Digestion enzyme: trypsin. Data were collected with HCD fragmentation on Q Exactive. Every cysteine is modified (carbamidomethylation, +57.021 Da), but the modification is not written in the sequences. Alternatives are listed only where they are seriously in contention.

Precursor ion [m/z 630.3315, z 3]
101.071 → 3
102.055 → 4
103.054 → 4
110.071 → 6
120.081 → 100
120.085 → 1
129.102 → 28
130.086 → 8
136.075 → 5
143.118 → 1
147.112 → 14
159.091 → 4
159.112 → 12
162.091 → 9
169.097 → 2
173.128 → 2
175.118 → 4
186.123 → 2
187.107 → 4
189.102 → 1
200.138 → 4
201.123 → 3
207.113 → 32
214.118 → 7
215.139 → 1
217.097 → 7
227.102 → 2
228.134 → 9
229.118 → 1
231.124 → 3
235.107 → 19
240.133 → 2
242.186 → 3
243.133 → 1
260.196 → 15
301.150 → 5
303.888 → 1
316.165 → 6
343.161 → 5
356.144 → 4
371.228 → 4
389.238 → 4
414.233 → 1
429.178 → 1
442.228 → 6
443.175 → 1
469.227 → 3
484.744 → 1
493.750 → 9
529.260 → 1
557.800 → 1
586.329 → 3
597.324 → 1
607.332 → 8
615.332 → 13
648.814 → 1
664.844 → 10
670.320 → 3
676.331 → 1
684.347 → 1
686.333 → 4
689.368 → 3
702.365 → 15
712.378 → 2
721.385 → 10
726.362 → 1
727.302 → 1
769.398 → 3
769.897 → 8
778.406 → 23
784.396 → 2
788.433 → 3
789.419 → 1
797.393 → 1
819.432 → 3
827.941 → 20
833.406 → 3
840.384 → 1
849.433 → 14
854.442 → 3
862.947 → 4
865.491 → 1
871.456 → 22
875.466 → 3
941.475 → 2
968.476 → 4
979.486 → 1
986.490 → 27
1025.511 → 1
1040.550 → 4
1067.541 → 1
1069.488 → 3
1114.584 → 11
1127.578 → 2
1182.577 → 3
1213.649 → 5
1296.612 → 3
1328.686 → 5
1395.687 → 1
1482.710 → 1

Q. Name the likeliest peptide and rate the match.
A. FSVNLDVKHFSPEELK (confidence 0.99)

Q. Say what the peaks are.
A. 147.112 -> y1, 260.196 -> y2, 389.238 -> y3, 615.332 -> y5, 702.365 -> y6, 849.433 -> y7, 986.490 -> y8, 493.750 -> y8^2, 1114.584 -> y9, 557.800 -> y9^2, 1213.649 -> y10, 607.332 -> y10^2, 1328.686 -> y11, 664.844 -> y11^2, 721.385 -> y12^2, 778.406 -> y13^2, 827.941 -> y14^2, 871.456 -> y15^2, 235.107 -> b2, 676.331 -> b6, 1040.550 -> b9, 129.102 -> y1-H2O, 130.086 -> y1-NH3, 242.186 -> y2-H2O, 371.228 -> y3-H2O, 597.324 -> y5-H2O, 968.476 -> y8-H2O, 484.744 -> y8-H2O^2, 712.378 -> y12-H2O^2, 769.398 -> y13-H2O^2, 769.897 -> y13-NH3^2, 819.432 -> y14-NH3^2, 217.097 -> b2-H2O, 316.165 -> b3-H2O, 207.113 -> a2, 159.112 -> internal SV-CO, 169.097 -> internal SV-H2O, 186.123 -> internal VN-CO, 187.107 -> internal SV, 200.138 -> internal NL-CO, 201.123 -> internal LD-CO, 214.118 -> internal VN, 215.139 -> internal EL-CO, 227.102 -> internal PE, 228.134 -> internal NL, 229.118 -> internal LD, 243.133 -> internal EL, 301.150 -> internal SVN, 343.161 -> internal NLD, 356.144 -> internal PEE, 414.233 -> internal SVNL, 442.228 -> internal VNLD, 443.175 -> internal SPEE, 469.227 -> internal PEEL, 102.055 -> imm E, 110.071 -> imm H, 120.081 -> imm F

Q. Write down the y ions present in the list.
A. y1, y2, y3, y5, y6, y7, y8, y9, y10, y11, y12, y13, y14 and y15.

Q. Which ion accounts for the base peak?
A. What appears at m/z 120.081 is imm F, namely the immonium ion of phenylalanine.